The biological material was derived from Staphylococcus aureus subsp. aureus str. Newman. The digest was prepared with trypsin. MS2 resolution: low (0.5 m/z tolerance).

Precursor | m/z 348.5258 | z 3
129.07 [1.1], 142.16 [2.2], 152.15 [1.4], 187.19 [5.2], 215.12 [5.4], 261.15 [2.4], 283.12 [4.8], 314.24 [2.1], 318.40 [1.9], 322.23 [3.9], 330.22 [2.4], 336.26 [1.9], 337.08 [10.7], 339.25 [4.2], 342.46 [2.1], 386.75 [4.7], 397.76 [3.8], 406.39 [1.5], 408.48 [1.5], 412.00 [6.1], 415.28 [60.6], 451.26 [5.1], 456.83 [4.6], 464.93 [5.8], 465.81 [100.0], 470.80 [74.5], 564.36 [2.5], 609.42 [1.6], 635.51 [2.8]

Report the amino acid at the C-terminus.
Arginine, R.

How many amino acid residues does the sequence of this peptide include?
9 amino acid residues.

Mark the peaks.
{"322.23": "y2 +FR", "451.26": "y3 +E", "564.36": "y4 +I", "635.51": "y5 +A", "386.75": "y6++ +H", "415.28": "y7++ +G", "465.81": "y8++ +T", "215.12": "b2 +LT", "456.83": "y8-H2O++", "187.19": "a2"}

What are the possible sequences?
#1 LTGHAIEFR, 0.99

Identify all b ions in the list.
b2.

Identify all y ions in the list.
y2, y3, y4, y5, y6, y7 and y8.

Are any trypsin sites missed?
No, none.

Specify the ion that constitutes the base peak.
m/z 465.81 is identified as y8++, representing the last 8 residues (TGHAIEFR), charge 2+.